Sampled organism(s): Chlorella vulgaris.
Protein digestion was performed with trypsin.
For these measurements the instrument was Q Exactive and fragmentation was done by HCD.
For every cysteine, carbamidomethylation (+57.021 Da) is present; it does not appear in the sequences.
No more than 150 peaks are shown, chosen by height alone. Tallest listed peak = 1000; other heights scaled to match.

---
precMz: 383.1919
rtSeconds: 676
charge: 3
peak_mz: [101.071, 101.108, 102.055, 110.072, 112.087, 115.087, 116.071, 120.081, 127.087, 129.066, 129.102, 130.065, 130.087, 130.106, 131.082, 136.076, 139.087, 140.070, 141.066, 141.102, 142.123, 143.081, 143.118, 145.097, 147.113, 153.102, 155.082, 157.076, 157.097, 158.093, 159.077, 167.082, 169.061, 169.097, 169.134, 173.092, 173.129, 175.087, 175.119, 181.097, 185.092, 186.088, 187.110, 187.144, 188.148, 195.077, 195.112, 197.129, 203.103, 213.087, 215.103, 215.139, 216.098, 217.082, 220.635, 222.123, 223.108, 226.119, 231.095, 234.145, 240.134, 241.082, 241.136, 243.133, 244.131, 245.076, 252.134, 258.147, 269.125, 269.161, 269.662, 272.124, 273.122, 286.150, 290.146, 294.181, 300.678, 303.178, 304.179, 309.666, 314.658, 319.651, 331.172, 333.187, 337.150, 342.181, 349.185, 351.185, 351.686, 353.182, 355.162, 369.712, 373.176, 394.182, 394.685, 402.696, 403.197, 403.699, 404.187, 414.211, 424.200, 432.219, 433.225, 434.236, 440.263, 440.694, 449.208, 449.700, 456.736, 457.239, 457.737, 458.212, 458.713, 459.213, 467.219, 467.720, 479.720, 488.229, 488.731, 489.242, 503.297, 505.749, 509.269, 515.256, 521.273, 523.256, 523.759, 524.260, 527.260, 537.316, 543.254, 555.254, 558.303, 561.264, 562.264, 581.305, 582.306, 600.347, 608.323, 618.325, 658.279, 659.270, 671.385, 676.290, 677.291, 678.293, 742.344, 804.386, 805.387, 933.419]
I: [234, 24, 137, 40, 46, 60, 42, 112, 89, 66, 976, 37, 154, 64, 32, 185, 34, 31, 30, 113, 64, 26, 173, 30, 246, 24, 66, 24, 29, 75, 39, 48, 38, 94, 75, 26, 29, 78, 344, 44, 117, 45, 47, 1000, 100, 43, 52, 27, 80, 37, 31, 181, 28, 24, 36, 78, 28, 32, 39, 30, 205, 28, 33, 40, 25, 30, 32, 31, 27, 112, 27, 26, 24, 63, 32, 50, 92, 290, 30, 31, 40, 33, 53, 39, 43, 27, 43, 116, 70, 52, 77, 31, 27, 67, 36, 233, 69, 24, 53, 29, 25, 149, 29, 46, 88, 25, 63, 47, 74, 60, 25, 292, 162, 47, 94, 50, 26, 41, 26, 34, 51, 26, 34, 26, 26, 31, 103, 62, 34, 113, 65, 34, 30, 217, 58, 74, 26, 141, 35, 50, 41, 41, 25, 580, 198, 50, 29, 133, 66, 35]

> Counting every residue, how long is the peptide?
9 residues long.

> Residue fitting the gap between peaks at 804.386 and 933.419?
The gap equals 129.033 and corresponds to glutamate (E), which has a residue mass of 129.043.

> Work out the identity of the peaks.
y1+ +R: 175.119
y2+ +Q: 303.178
y3+ +E: 432.219
y4+ +E: 561.264
y5+ +D: 676.290
y6+ +K: 804.386
y6++: 402.696
y7+ +E: 933.419
y7++: 467.219
y8++ +L: 523.759
b2+ +TL: 215.139
y1-NH3+: 158.093
y2-NH3+: 286.150
y3-H2O+: 414.211
y4-H2O+: 543.254
y5-H2O+: 658.279
y5-NH3+: 659.270
y6-NH3++: 394.182
y7-H2O++: 458.212
b2-H2O+: 197.129
a2+: 187.144
Imm-Q: 101.071
Imm-K: 101.108
Imm-E: 102.055
Imm-R-NH3: 112.087
a2+ isotope: 188.148
y2+ isotope: 304.179
y6-NH3++ isotope: 394.685
y6++ isotope: 403.197
y6++ 2nd isotope: 403.699
y3+ isotope: 433.225
y7-H2O++ isotope: 458.713
y7-H2O++ 2nd isotope: 459.213
y7++ isotope: 467.720
y8++ isotope: 524.260
y4+ isotope: 562.264
y5+ isotope: 677.291
y5+ 2nd isotope: 678.293
y6+ isotope: 805.387

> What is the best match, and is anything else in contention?
TLEKDEEQR
Reliability: high, 99%

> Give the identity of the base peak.
The annotation at m/z 187.144 is a2+, which stands for the first 2 residues (TL), charge 1+, minus CO.

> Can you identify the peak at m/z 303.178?
m/z 303.178 represents y2+, namely the last 2 residues (QR), charge 1+.

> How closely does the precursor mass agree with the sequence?
Expected m/z 383.1912; deviation +1.9 ppm.